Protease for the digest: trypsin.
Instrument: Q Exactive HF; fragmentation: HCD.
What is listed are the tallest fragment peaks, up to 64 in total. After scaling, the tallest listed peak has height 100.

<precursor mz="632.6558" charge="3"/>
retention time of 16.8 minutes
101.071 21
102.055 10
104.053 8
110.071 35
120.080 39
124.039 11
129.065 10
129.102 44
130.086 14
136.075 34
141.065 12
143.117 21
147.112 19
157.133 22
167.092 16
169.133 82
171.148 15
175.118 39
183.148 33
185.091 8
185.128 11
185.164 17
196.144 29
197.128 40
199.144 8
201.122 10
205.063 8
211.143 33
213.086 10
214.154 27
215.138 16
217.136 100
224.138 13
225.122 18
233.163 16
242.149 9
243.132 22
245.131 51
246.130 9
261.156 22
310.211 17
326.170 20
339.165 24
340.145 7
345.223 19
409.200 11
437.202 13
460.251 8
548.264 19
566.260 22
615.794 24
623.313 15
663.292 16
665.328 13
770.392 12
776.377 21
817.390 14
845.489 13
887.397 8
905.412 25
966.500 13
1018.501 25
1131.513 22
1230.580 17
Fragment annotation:
ion	m/z
y1 +R	175.12
y3 +VA	345.22
y4 +D	460.25
y5 +Y	623.31
y6 +H[+57.0215]	817.39
y6(2+)	409.20
y9 +GQE	1131.51
y9(2+)	566.26
y10 +V	1230.58
y10(2+)	615.79
y11(2+) +V	665.33
y13(2+) +PL	770.39
b2 +QL	242.15
b13(2+)	776.38
b2-18	224.14
b2-17	225.12
b3-18	339.17
b3-17	340.15
b4-17	437.20
a1	101.07
a2	214.15
internal PLV	310.21
internal LDP	326.17
immonium E	102.06
immonium H	110.07
immonium Y	136.08
Peptide candidates:
  QLDPLVVGQEH[+57.0215]YDVAR (0.90)
Elemental formula: C83H130N24O27
Calculated mass: 1894.9537 Da
Matched intensity: 36%
Cleavages seen: 10 of 15
Measured neutral mass: 1894.946 Da
Residues whose order the peaks leave open: Q1-L2, P4-L5, G8-E10, V14-A15